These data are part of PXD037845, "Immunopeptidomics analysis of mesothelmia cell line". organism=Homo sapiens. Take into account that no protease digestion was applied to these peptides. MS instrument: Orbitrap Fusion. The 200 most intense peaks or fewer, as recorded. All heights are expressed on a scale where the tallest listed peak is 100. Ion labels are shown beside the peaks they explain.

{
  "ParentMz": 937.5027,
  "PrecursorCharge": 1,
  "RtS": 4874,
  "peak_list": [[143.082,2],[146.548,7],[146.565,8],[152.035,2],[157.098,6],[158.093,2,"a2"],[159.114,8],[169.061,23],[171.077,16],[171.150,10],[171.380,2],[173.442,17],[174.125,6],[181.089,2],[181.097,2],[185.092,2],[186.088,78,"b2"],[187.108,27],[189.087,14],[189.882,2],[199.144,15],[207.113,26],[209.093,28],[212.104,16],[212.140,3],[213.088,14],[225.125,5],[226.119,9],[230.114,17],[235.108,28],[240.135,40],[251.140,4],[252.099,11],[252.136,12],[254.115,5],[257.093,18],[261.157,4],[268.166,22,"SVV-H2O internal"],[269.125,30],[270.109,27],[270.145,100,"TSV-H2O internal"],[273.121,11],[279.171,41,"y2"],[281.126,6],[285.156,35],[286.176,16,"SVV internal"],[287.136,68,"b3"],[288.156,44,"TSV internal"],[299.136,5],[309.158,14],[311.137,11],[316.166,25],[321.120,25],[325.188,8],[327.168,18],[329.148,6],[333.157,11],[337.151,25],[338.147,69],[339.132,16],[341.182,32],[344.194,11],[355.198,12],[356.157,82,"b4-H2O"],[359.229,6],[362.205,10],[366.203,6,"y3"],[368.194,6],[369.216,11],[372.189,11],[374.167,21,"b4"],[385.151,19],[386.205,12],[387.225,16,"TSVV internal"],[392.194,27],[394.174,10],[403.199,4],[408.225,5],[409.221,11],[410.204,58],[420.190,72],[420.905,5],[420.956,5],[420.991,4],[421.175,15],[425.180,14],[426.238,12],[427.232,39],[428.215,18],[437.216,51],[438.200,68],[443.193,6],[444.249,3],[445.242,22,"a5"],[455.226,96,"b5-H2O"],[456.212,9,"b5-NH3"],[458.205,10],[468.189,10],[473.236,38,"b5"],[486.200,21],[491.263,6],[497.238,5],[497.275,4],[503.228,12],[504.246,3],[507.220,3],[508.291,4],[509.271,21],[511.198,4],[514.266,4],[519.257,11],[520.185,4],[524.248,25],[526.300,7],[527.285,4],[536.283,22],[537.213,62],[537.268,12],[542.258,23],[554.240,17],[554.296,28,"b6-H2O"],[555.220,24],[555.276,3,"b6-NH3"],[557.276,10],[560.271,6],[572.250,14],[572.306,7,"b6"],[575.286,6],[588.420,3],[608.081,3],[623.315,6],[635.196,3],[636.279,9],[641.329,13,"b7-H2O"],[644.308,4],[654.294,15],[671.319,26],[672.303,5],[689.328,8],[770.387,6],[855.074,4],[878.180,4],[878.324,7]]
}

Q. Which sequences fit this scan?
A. GQTSVVSFL
Confidence in the match: 99%

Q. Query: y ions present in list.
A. y2 and y3.